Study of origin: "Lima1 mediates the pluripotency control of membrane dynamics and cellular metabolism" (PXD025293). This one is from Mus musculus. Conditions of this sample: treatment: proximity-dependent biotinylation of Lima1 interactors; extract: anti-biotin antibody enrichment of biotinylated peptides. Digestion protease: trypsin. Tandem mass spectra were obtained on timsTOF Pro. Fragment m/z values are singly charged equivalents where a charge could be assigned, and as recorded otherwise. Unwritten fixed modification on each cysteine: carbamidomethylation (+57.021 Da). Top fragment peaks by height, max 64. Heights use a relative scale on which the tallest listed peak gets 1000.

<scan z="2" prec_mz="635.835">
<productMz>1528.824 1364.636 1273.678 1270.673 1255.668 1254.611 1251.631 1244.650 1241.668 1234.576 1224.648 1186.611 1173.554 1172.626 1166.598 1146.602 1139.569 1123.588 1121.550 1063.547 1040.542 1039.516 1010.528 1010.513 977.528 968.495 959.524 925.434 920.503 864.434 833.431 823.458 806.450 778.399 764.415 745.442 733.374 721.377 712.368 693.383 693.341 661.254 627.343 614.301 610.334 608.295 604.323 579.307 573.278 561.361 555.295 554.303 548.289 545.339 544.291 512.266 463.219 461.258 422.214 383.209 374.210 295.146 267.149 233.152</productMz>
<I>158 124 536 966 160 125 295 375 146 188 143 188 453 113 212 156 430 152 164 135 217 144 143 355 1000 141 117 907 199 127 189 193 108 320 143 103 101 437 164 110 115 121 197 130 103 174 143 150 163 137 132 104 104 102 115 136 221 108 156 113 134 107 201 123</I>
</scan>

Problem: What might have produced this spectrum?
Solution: NLGHWLGM(ox)ITL
Conf.: 99%

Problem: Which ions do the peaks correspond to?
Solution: b8 = 925.43, b6 = 721.38, b10 = 1139.57, b7 = 778.40, b8^2+ = 463.22, b5 = 608.30, b10-18 = 1121.55, b4 = 422.21, y8-18 = 968.50, y2 = 233.15, a6 = 693.38

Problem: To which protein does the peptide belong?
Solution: CCR4-NOT transcription complex subunit 1 (Cnot1, Q6ZQ08), residues 1193 to 1203.

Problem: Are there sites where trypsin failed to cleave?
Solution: None present.